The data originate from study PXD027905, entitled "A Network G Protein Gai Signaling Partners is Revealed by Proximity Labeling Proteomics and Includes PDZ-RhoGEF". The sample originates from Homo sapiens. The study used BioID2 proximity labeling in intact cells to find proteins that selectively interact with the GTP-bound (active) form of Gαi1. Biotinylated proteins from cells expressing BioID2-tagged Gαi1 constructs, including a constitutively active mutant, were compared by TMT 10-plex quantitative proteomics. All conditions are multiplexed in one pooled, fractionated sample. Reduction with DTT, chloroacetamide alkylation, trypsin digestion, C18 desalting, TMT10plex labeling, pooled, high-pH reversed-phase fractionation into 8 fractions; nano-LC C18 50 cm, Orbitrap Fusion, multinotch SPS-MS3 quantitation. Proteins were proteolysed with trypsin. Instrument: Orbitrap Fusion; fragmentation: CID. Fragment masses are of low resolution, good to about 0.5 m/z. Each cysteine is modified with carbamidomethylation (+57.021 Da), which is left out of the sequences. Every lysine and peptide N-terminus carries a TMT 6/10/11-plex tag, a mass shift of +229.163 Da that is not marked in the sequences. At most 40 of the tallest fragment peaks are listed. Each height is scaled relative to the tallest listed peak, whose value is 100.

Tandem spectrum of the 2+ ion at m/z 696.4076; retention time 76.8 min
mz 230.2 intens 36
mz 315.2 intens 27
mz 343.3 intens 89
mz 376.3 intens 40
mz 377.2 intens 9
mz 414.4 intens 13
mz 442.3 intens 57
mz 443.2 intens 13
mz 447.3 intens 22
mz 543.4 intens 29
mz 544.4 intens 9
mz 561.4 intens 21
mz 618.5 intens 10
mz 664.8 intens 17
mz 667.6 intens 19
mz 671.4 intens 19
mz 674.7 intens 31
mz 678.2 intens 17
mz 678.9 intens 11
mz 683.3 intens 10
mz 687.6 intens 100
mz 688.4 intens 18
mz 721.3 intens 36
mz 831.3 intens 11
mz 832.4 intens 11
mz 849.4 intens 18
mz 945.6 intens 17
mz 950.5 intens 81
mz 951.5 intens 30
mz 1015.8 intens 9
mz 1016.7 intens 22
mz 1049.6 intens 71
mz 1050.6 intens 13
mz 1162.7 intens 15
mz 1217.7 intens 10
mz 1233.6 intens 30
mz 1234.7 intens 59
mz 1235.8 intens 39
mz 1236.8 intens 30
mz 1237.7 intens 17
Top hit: LVTQCNAK 0.99
PTMs: only the fixed ones
Monoisotopic mass: 1390.8008 Da
Matched intensity: 67%
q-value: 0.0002
Protein match: Receptor-type tyrosine-protein phosphatase gamma (PTPRG, P23470)
Location: 1156-1163
Order not fixed by the main ion series: none
Marked peaks:
315.2	a1
343.3	b1
376.3	y1
377.2	y1 13C
414.4	a2
442.3	b2
443.2	b2 13C
447.3	y2
543.4	b3
544.4	b3 13C
561.4	y3
671.4	b4
687.6	precursor-H2O²⁺
721.3	y4
831.3	b5
832.4	y5-NH3
849.4	y5
945.6	b6
950.5	y6
951.5	y6 13C
1016.7	b7
1049.6	y7
1050.6	y7 13C